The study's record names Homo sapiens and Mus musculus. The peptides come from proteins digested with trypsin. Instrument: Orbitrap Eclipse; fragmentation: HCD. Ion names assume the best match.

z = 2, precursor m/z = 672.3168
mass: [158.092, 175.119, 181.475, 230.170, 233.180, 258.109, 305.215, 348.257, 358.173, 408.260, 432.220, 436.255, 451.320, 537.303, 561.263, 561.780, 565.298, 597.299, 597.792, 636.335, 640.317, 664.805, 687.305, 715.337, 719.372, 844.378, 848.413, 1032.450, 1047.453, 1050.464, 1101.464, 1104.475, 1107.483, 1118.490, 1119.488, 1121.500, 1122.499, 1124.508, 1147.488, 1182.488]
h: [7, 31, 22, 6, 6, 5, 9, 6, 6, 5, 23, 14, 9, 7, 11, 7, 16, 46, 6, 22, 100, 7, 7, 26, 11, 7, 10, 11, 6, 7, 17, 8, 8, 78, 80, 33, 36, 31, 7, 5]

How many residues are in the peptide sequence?
Peptide length = 8 residues.

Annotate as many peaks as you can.
158.092 → y1-NH3+
175.119 → y1+
305.215 → whole tag
408.260 → a1+
432.220 → y3+
436.255 → b1+
537.303 → a2+
561.263 → y4+
565.298 → b2+
636.335 → b3+
640.317 → p-CH4SO++
715.337 → y6-CH4SO+
719.372 → b4-CH4SO+
844.378 → y7-CH4SO+
848.413 → b5-CH4SO+

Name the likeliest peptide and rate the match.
{"(tmtpro)-MEAM(ox)EQER": "firm, 99%"}

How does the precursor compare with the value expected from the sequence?
theoretical_mz=672.3164; error=+0.6 ppm.

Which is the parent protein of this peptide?
Rabphilin-3A (Rph3a, P47708, Mus musculus), residues 64 to 71.

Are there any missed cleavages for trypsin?
No missed cleavages.

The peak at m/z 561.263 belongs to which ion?
The peak at m/z 561.263 is the ion y4+, which here means the last 4 residues (EQER), charge 1+.